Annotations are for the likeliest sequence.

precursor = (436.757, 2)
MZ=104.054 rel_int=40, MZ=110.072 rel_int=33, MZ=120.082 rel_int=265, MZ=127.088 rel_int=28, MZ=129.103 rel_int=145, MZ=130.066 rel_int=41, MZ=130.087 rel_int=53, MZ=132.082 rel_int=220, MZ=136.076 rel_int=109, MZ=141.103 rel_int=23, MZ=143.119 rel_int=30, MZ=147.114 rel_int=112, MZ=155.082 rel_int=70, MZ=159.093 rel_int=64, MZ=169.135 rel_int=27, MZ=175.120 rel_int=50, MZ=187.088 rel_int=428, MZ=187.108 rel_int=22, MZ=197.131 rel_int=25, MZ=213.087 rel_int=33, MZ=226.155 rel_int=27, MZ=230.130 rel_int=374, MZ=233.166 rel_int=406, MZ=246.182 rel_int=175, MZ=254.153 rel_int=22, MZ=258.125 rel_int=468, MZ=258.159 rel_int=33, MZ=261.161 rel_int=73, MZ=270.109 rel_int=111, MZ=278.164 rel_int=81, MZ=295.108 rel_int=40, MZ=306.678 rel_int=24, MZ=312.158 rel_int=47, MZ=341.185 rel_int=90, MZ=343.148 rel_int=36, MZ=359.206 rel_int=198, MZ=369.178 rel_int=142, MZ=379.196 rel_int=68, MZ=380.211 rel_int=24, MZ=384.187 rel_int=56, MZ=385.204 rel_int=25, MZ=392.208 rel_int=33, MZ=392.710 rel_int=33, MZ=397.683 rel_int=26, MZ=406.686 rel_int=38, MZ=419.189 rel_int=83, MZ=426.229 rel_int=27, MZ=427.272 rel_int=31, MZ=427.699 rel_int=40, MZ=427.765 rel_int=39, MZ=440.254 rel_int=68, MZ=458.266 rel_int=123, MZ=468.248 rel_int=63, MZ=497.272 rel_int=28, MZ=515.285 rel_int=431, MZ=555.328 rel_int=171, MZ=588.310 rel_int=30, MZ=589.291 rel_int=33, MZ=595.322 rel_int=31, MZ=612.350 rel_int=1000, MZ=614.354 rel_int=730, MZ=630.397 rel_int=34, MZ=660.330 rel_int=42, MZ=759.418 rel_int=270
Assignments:
120.082: immonium F
175.120: y(1)
233.166: a(2)
254.153: GPV internal
261.161: b(2)
278.164: y(5)^2
306.678: y(6)^2
359.206: y(3)
380.211: y(7)^2
555.328: y(5)
595.322: y(6)-17
612.350: y(6)
759.418: y(7)
Possible sequences:
  IFGPVPSR (prob. 99%)
Calculated monoisotopic mass: 871.4916 Da | Intensity explained: 34% | Bonds covered: 5 of 7 | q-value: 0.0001 | Source protein: Aldolase-type TIM barrel (DEACI_4111, A0A8S0W5L8)

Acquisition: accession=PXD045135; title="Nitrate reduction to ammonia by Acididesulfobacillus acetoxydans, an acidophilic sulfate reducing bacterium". Sample organism: Acididesulfobacillus acetoxydans. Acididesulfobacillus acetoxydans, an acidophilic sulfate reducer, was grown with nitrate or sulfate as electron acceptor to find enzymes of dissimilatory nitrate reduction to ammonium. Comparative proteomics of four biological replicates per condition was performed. Recorded for this sample: strain: DSM 29876; material: cells; medium: anoxic basal medium with glycerol and yeast extract; time: mid-exponential phase; treatment: nitrate as electron acceptor (20 mM nitrate). Protein digestion was performed with trypsin. Precursors were fragmented using HCD; instrument: Orbitrap Exploris 480.